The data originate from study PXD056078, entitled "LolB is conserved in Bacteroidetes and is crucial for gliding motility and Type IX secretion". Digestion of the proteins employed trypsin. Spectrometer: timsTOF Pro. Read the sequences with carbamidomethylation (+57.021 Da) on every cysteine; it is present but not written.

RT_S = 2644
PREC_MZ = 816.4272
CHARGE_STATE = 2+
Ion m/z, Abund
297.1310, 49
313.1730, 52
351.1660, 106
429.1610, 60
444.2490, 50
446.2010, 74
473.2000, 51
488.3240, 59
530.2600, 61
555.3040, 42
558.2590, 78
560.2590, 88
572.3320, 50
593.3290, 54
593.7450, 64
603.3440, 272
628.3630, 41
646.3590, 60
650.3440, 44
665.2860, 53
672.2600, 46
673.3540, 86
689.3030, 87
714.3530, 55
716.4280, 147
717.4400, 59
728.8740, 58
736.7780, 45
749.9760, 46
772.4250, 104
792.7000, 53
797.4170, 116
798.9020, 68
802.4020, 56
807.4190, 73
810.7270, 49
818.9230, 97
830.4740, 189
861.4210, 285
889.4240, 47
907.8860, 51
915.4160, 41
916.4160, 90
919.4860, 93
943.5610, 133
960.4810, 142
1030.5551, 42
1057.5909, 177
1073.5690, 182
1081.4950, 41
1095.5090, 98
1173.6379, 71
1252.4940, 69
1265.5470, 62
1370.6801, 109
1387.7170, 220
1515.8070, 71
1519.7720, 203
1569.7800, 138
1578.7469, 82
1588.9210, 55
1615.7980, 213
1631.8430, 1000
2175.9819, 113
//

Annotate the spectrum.
488.3240 (y4), 603.3440 (y5 +D), 716.4280 (y6 +I), 830.4740 (y7 +N), 943.5610 (y8 +L), 1057.5909 (y9 +N), 593.3290 (y10^2 +Q), 1387.7170 (y12 +SD), 689.3030 (b6), 916.4160 (b8 +LN), 1370.6801 (y12-17), 672.2600 (b6-17), 807.4190 (parent-18^2), 1631.8430 (parent)

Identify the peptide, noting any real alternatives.
IMSDQNLNIDSIIR
Match confidence: 99%
Looks chimeric with: ASSSQVLVFSYIGM[Oxidation]K, 2+, precursor 816.92. Ions: 351.1660 (y3), 673.3540 (b7), 714.3530 (y6), 861.4210 (y7), 919.4860 (b9), 960.4810 (y8), 1073.5690 (y9)